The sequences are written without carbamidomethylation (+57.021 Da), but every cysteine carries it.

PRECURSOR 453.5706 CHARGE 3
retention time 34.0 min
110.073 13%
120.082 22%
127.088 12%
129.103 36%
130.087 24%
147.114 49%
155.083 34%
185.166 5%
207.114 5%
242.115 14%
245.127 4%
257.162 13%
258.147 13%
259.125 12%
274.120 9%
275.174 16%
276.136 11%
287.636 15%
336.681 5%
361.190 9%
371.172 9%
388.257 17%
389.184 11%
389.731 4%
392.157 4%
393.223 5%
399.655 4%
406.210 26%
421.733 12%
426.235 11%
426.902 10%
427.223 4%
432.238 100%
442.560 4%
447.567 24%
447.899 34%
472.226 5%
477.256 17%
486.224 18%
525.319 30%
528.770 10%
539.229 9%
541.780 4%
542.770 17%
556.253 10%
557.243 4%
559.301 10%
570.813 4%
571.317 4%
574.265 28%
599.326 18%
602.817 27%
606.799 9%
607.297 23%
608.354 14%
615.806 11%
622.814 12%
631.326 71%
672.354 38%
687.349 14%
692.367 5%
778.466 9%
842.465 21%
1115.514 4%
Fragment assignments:
- 147.114: y1 +K
- 275.174: y2 +Q
- 388.257: y3 +L
- 525.319: y4 +H
- 672.354: y5 +M[Oxidation]
- 336.681: y5^2
- 393.223: y6^2 +L
- 842.465: y7 +G
- 421.733: y7^2
- 559.301: y9^2 +FQ
- 602.817: y10^2 +S
- 631.326: y11^2 +G
- 155.083: b2 +PG
- 242.115: b3 +S
- 389.184: b4 +F
- 574.265: b6 +QG
- 687.349: b7 +L
- 486.224: b9^2 +M[Oxidation]H
- 542.770: b10^2 +L
- 606.799: b11^2 +Q
- 129.103: y1-H2O
- 130.087: y1-NH3
- 257.162: y2-H2O
- 258.147: y2-NH3
- 608.354: y5-CH4SO
- 778.466: y7-CH4SO
- 389.731: y7-CH4SO^2
- 570.813: y10-CH4SO^2
- 599.326: y11-CH4SO^2
- 622.814: y11-NH3^2
- 371.172: b4-H2O
- 556.253: b6-H2O
- 557.243: b6-NH3
- 127.088: a2
- 361.190: a4
- 432.238: p-CH4SO^3
- 447.567: p-H2O^3
- 447.899: p-NH3^3
- 276.136: internal-FQ
- 110.073: imm(H)
- 120.082: imm(F)
- 571.317: y10-CH4SO^2 iso1
Assignment: PGSFQGLM[Oxidation]HLQK
Confidence: high, 99%
Elemental formula: C60H95N17O17S; Calculated mass: 1357.6813 Da; Backbone bonds with an ion: 11 of 11; Observed mass: 1357.690 Da; Order not fixed by the main ion series: none

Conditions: The material is from Homo sapiens. For digestion, trypsin was used. Fragmentation | HCD.